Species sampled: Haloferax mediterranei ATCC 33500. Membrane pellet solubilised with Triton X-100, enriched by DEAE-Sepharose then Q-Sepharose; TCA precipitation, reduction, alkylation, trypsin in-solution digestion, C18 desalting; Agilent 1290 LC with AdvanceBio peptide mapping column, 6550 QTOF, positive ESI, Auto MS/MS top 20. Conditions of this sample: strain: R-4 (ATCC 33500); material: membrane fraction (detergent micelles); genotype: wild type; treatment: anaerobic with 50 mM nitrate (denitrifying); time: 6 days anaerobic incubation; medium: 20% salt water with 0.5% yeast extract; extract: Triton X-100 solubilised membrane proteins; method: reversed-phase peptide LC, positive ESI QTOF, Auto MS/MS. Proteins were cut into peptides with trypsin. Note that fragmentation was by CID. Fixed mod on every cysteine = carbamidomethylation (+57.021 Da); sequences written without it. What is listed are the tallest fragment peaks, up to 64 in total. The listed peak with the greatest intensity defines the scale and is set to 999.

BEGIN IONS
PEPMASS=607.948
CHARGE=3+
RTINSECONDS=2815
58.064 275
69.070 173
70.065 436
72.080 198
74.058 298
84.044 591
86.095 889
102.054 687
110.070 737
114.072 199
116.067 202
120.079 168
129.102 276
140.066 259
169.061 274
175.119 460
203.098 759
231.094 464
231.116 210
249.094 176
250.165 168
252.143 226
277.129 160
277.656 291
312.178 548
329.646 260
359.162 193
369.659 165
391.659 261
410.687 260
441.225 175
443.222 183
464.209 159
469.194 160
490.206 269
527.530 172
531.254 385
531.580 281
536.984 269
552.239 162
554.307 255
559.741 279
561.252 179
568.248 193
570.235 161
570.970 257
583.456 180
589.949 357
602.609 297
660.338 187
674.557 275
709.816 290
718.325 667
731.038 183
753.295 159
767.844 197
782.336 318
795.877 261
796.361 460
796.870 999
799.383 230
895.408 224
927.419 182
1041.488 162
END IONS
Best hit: TEGVHEEIEDELEHR
Probability: 99%
PTMs: none; Calculated monoisotopic mass: 1820.8177 Da; Explained intensity: 41%; Bonds covered: 9 of 14; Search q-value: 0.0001; Precursor neutral mass: 1820.822 Da
Peak annotations:
imm. V	72.080
imm. E-H2O	84.044
imm. L/I	86.095
imm. E	102.054
imm. H	110.070
y1	175.119
b2	231.094
y4^2	277.656
y2	312.178
y3	441.225
y7^2	464.209
y4	554.307
b10-H2O^2	561.252
b10^2	570.235
y11-NH3^2	709.816
y11^2	718.325
b7	782.336
y13^2	796.361
b8	895.408
y7	927.419